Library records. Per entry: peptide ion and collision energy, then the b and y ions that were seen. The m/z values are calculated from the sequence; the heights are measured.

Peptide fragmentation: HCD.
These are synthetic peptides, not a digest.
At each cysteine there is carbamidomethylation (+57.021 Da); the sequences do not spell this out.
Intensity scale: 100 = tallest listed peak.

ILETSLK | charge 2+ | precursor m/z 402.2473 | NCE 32
147.113:32 "y1" | 227.175:20 "b2" | 260.197:25 "y2" | 289.163:2 "y5^2" | 345.705:1 "y6^2" | 347.229:31 "y3" | 356.218:1 "b3" | 448.277:46 "y4" | 544.298:2 "b5" | 577.319:98 "y5" |
690.403:100 "y6"

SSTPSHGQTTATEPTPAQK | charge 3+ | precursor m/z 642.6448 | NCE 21
147.113:2 "y1" | 175.071:2 "b2" | 276.119:1 "b3" | 321.184:21 "y6^2" | 385.706:2 "y7^2" | 436.230:6 "y8^2" | 442.199:1 "b9^2" | 443.261:9 "y4" | 471.748:2 "y9^2" | 492.723:5 "b10^2" |
522.272:1 "y10^2" | 528.241:10 "b11^2" | 544.309:2 "y5" | 578.765:11 "b12^2" | 641.362:100 "y6" | 643.286:48 "b13^2" | 742.337:2 "b15^2" | 770.404:12 "y7" | 782.343:2 "b8" | 825.908:13 "y16^2" |
871.452:19 "y8" | 876.432:7 "y17^2" | 883.390:3 "b9" | 890.411:2 "b18^2" | 942.489:7 "y9" | 984.438:4 "b10" | 1043.537:1 "y10" | 1055.475:8 "b11" | 1156.523:2 "b12" | 1285.566:6 "b13"

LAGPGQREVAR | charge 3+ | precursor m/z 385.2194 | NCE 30
175.119:12 "y1" | 185.128:10 "b2" | 242.150:1 "b3" | 246.156:2 "y2" | 345.224:3 "y3" | 408.228:9 "y7^2" | 456.754:14 "y8^2" | 474.267:3 "y4" | 485.265:95 "y9^2" | 520.783:100 "y10^2"